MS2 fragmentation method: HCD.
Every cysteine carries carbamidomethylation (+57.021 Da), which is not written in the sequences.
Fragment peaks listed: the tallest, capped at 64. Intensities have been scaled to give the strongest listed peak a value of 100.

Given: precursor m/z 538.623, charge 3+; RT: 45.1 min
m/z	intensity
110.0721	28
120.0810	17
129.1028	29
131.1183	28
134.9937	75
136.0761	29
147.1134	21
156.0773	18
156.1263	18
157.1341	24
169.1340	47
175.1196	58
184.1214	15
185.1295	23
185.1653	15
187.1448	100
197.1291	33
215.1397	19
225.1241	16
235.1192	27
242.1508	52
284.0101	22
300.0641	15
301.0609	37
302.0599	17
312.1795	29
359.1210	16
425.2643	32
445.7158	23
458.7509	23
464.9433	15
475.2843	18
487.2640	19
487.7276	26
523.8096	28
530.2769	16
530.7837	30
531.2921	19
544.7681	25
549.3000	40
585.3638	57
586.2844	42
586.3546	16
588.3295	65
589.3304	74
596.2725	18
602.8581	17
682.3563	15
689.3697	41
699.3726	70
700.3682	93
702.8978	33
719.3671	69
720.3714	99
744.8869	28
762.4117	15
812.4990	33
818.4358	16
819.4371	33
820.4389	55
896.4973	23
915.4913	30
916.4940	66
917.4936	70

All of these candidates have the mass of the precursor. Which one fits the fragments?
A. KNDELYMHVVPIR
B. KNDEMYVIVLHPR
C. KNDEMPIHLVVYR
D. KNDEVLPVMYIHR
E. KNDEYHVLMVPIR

KNDEVLPVMYIHR, candidate D. Matching b and y ions: 2 for A, 2 for B, 2 for C, 10 for D and 2 for E.

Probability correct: 0.99
Peak annotations: 175.12 y1 | 312.18 y2 | 425.26 y3 | 588.33 y4 | 719.37 y5 | 818.44 y6 | 915.49 y7 | 586.28 b5 | 699.37 b6 | 720.37 b12(2+) | 359.12 int(NDE) | 110.07 imm(H) | 136.08 imm(Y)